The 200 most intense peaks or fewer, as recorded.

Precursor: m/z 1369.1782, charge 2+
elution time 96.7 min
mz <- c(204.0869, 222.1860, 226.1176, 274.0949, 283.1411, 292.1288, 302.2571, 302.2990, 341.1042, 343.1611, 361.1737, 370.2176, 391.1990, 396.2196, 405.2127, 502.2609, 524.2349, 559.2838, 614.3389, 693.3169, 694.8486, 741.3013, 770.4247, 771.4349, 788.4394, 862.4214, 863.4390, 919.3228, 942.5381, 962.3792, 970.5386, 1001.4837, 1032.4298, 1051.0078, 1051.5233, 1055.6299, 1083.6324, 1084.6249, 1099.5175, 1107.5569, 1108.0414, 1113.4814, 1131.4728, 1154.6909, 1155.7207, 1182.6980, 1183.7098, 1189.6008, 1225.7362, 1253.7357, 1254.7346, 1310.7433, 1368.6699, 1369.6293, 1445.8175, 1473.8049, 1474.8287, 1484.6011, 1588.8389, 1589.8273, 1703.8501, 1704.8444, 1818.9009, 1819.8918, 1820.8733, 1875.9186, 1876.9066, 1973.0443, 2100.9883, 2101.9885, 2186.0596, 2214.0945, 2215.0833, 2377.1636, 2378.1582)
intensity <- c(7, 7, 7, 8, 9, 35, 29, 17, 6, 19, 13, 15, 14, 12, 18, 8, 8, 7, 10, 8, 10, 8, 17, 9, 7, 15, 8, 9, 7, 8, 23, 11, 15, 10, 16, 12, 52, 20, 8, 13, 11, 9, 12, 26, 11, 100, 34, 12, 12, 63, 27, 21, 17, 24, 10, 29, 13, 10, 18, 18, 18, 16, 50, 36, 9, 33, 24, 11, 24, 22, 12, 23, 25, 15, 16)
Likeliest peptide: GGVRPFGVSLLVAGYDDDGPQLYQVD (confidence 0.99)
Mods: none | Calculated monoisotopic mass: 2736.3395 Da | Precursor error: +0.9 ppm | Cleavages seen: 16 of 25 | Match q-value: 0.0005 | Neutral mass: 2736.342 Da | Cleavage: one end was not made by the enzyme | Residues the ladder does not order: G1-R4, P5-F6, G7-V8, S9-L10, P20-Q21, Q24-D26
Fragment ions: 1182.6980 b12+, 1253.7357 b13+, 1083.6324 b11+, 1818.9009 b18+, 1819.8918 b18+ isotope, 292.1288 internal YQ, 1183.7098 b12+ isotope, 1875.9186 b19+, 1473.8049 b15+, 1254.7346 b13+ isotope, 1154.6909 a12+, 2215.0833 b22+ isotope, 1876.9066 b19+ isotope, 2100.9883 b21+, 2214.0945 b22+, 970.5386 b10+, 2101.9885 b21+ isotope, 1310.7433 b14+, 343.1611 y3-H2O+, 405.2127 internal QLY, 1588.8389 b16+, 1703.8501 b17+, 770.4247 b8+, 2378.1582 b23+ isotope, 1704.8444 b17+ isotope, 2377.1636 b23+, 370.2176 b4+, 862.4214 y7+, 361.1737 y3+, 1107.5569 b22++, 396.2196 internal GPQL, 1055.6299 a11+, 1225.7362 a13+, 1131.4728 y10-H2O+, 1051.0078 b21++, 1484.6011 y13+, 614.3389 b6+, 1445.8175 a15+, 283.1411 internal GPQ, 771.4349 b8+ isotope, 502.2609 internal PQLY, 524.2349 y4+, 226.1176 internal PQ

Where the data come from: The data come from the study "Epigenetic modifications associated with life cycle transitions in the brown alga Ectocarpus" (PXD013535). Derived from Ectocarpus siliculosus. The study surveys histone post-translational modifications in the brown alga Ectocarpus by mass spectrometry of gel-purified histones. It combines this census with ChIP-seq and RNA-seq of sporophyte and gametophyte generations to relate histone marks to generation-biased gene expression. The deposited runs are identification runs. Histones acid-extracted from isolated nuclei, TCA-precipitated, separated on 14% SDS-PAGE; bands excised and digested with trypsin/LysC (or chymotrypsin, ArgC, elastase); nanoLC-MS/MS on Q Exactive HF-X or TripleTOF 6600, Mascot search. Recorded for this sample: strain: Ec32; material: histones from isolated nuclei; extract: acid-extracted histones, SDS-PAGE gel band, protease digest. Protease used: trypsin. The mass spectrometer used was Q Exactive HF-X, with HCD as the fragmentation method.